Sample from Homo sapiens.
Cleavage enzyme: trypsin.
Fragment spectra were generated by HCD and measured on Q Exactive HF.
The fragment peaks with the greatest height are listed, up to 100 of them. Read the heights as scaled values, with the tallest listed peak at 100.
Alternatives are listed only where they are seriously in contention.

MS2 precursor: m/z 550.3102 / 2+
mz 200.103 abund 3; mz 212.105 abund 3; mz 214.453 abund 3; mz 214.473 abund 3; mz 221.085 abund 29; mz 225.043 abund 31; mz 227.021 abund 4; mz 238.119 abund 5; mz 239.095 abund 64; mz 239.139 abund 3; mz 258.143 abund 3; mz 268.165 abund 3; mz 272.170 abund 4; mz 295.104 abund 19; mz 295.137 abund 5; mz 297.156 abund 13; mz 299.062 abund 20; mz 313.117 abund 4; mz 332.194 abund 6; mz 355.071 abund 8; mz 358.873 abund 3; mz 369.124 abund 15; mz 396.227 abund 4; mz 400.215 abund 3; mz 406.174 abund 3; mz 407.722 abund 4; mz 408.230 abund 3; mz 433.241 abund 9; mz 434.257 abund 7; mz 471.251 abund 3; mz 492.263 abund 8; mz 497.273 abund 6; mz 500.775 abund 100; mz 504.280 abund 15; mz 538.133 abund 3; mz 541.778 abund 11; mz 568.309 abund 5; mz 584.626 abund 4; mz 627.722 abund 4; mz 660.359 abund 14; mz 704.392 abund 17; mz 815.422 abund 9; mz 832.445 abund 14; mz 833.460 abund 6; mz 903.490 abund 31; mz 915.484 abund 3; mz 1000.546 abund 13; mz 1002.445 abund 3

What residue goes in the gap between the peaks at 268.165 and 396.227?
For a gap of 128.062, the match is glutamine (Q), with residue mass 128.059.

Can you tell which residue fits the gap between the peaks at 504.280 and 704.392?
The gap equals 200.112 and corresponds to lysine (K) with lactylation, which has a residue mass of 200.116.

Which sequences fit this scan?
VPAQK[Lactyl]ATGQK
Reliability: 90%

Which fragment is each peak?
200.103 -> int(AQ), 258.143 -> y2-NH3, 268.165 -> b3, 297.156 -> int(PAQ), 332.194 -> y3, 396.227 -> b4, 407.722 -> y7-H2O^2+, 433.241 -> y4, 492.263 -> y9-NH3^2+, 497.273 -> int(PAQK[Lactyl]), 500.775 -> y9^2+, 504.280 -> y5, 568.309 -> int(PAQK[Lactyl]A), 704.392 -> y6, 815.422 -> y7-NH3, 832.445 -> y7, 903.490 -> y8, 1000.546 -> y9

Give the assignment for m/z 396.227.
m/z: 396.227 | Ion: b4 | Description: the first 4 residues (VPAQ), charge 1+

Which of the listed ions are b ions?
b3 and b4.